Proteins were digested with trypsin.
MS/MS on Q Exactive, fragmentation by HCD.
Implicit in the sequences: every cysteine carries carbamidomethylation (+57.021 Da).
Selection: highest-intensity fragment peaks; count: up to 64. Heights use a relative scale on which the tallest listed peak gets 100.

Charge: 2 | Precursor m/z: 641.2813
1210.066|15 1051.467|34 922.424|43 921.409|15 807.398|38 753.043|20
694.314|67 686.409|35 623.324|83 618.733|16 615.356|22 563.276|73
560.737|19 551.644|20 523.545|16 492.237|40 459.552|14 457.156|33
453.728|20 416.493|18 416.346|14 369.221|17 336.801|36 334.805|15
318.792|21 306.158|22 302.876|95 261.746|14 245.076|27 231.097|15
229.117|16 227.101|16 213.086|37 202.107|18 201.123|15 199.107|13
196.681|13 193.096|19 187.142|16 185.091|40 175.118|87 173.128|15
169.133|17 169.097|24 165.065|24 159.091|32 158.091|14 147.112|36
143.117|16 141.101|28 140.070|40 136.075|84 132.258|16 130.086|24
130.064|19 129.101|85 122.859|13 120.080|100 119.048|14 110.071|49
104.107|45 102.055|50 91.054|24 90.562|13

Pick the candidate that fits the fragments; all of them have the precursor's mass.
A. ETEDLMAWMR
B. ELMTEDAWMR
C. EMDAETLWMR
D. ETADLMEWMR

A = ETEDLMAWMR.

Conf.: 0.99
Explained peaks:
y1 175.118
y2 306.158
y3 492.237
y4 563.276
y5 694.314
y6 807.398
y7 922.424
y8 1051.467
b2 231.097
y1-NH3 158.091
b2-H2O 213.086
b4-H2O 457.156
a1 102.055
immonium W 159.091